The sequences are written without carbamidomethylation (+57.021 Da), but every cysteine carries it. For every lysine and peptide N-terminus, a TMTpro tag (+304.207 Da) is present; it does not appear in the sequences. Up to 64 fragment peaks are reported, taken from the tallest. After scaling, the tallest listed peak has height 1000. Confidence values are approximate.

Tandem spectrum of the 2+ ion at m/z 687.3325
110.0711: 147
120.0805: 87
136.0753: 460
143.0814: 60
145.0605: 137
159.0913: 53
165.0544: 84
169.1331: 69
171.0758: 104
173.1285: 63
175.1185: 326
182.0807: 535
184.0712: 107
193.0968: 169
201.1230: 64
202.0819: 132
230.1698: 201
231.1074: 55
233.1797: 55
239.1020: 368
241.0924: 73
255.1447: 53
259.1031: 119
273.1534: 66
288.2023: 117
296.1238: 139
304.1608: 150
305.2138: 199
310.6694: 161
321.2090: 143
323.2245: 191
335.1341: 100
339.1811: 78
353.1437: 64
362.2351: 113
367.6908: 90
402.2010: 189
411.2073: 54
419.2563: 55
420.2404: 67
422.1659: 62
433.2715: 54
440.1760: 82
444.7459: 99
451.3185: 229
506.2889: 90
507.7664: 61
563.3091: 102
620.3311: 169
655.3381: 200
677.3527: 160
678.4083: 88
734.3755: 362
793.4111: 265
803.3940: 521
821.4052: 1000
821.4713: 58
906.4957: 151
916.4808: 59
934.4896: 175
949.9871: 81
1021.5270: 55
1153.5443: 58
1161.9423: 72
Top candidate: GGSGGGGSISGGGY (secure)
Formula: C50[13C]7H89N15[15N]2O22
Monoisotopic mass: 1372.6544 Da
Mass error: -2.8 ppm
Explained intensity: 61%
Protein: Keratin, type II cytoskeletal 2 epidermal (KRT2, P35908)
Protein positions: 550-563
Neutral mass: 1372.650 Da
Termini: one end was not made by the enzyme
Order taken from the database: none
Peaks accounted for:
110.0711: 147 (?)
120.0805: 87 (?)
136.0753: 460 (Imm-Y)
143.0814: 60 (?)
145.0605: 137 (internal-GS)
159.0913: 53 (?)
165.0544: 84 (?)
169.1331: 69 (?)
171.0758: 104 (?)
173.1285: 63 (internal-SI-CO)
175.1185: 326 (?)
182.0807: 535 (y1)
184.0712: 107 (internal-GSG-H2O)
193.0968: 169 (?)
201.1230: 64 (internal-SI)
202.0819: 132 (internal-GSG)
230.1698: 201 (?)
231.1074: 55 (?)
233.1797: 55 (?)
239.1020: 368 (y2)
241.0924: 73 (?)
255.1447: 53 (?)
259.1031: 119 (internal-GSGG)
273.1534: 66 (?)
288.2023: 117 (?)
296.1238: 139 (y3)
304.1608: 150 (?)
305.2138: 199 (tag ion)
310.6694: 161 (?)
321.2090: 143 (?)
323.2245: 191 (?)
335.1341: 100 (y4-H2O)
339.1811: 78 (?)
353.1437: 64 (y4)
362.2351: 113 (b1)
367.6908: 90 (?)
402.2010: 189 (?)
411.2073: 54 (?)
419.2563: 55 (b2)
420.2404: 67 (?)
422.1659: 62 (y5-H2O)
433.2715: 54 (?)
440.1760: 82 (y5)
444.7459: 99 (?)
451.3185: 229 (?)
506.2889: 90 (b3)
507.7664: 61 (?)
563.3091: 102 (b4)
620.3311: 169 (b5)
655.3381: 200 (?)
677.3527: 160 (b6)
678.4083: 88 (?)
734.3755: 362 (b7)
793.4111: 265 (a8)
803.3940: 521 (b8-H2O)
821.4052: 1000 (b8)
821.4713: 58 (?)
906.4957: 151 (a9)
916.4808: 59 (b9-H2O)
934.4896: 175 (b9)
949.9871: 81 (?)
1021.5270: 55 (b10)
1153.5443: 58 (?)
1161.9423: 72 (?)

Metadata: This sample is of Homo sapiens origin. The proteins were cleaved with trypsin. Note that the data were acquired on Orbitrap Exploris 480 with HCD fragmentation.